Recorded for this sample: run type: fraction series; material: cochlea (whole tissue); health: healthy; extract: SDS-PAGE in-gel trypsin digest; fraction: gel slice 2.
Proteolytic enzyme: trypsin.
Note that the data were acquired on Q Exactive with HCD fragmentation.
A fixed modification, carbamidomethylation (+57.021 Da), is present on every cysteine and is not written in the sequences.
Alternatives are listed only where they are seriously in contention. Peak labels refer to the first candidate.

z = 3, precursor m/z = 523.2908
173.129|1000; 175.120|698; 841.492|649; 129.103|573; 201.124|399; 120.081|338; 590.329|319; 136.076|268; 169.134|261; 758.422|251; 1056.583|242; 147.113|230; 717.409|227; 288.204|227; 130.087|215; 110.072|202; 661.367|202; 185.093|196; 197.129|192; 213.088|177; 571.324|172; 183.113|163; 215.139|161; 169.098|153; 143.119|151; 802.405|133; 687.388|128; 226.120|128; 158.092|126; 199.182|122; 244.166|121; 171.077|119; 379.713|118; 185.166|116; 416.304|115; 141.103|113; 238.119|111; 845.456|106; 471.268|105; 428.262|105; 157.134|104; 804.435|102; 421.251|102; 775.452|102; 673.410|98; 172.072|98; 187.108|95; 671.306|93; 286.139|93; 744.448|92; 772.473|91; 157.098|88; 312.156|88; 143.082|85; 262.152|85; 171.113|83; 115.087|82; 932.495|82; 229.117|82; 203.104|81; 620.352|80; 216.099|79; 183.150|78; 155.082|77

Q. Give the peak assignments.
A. 175.12 (y1 +R); 416.30 (y3 +LK); 673.41 (y5 +QE); 744.45 (y6 +A); 841.49 (y7 +P); 421.25 (y7 2+); 1056.58 (y9 +SQ); 201.12 (b2 +SL); 158.09 (y1-NH3); 183.11 (b2-H2O); 173.13 (a2); 312.16 (internal DPV)

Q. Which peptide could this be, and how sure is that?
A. SLDPVSQPAQELKR (confidence 0.99)

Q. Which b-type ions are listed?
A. b2.

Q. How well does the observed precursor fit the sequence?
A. The error is +8.9 ppm relative to the theoretical m/z of 523.2861.